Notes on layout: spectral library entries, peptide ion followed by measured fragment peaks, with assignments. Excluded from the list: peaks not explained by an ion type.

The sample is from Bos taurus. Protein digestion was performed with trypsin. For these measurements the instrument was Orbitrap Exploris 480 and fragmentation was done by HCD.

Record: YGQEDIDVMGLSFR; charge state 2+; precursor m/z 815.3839
136.08 (73)(Y immonium) 175.12 (32)(y1)
221.09 (16)(b2) 349.15 (22)(b3)
409.22 (20)(y3) 579.32 (39)(y5)
593.22 (11)(b5) 710.36 (55)(y6)
809.43 (47)(y7) 924.46 (100)(y8)
1037.54 (39)(y9) 1152.57 (60)(y10)
1281.61 (48)(y11)
Match probability: 99%

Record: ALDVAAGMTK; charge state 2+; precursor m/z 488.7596
129.10 (26)(y1-H2O) 130.09 (7)(y1-NH3)
147.11 (14)(y1) 157.13 (100)(a2)
185.13 (32)(b2) 230.15 (5)(y2-H2O)
248.16 (19)(y2) 286.14 (14)(internal DVA)
300.16 (26)(b3) 379.20 (7)(y3)
436.22 (18)(y4) 507.26 (24)(y5)
578.30 (41)(y6) 677.37 (23)(y7)
774.38 (5)(y8-H2O) 792.39 (54)(y8)
Match probability: 99%